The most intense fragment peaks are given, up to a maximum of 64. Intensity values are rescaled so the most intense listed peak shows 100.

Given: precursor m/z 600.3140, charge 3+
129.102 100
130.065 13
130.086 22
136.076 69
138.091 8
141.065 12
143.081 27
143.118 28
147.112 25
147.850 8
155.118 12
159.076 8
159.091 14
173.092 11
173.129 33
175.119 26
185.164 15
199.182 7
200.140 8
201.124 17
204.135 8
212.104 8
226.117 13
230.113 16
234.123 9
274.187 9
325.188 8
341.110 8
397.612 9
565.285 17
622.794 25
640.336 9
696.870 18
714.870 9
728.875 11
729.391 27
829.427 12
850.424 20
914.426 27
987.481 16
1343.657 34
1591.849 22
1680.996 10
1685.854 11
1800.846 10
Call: AASILVDSKFESIM[+15.9949]GSK - very high, 99%
Mods: oxidation on M14; Chemical formula: C78H131N19O27S; Calculated mass: 1797.9183 Da; Matched intensity: 43%; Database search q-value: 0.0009; Organism: Flavobacterium johnsoniae; Observed mass: 1797.920 Da; Order not fixed by the main ion series: S8-K9, F10-S16
Marked peaks:
129.10  y1-18
130.09  y1-17
143.08  b2
147.11  y1
212.10  b3-18
230.11  b3
325.19  b4-18
565.29  y10^2+
622.79  y11^2+
696.87  y13-64^2+
728.88  y13^2+
850.42  y8-64
914.43  y8
1343.66  y12

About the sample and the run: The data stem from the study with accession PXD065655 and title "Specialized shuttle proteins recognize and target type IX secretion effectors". The sample analysed here came from Flavobacterium johnsoniae. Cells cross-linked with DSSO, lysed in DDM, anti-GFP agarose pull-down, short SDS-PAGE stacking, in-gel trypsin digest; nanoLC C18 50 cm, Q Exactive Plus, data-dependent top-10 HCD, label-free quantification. Recorded for this sample: strain: CJ1827 (streptomycin-resistant derivative of ATCC 17061); material: cell lysate; medium: Casitone Yeast Extract (CYE); extract: anti-GFP co-immunoprecipitation after DSSO cross-linking. Digestion: trypsin. These spectra were measured on Q Exactive Plus. Note that fragments of known charge are reported as if singly charged.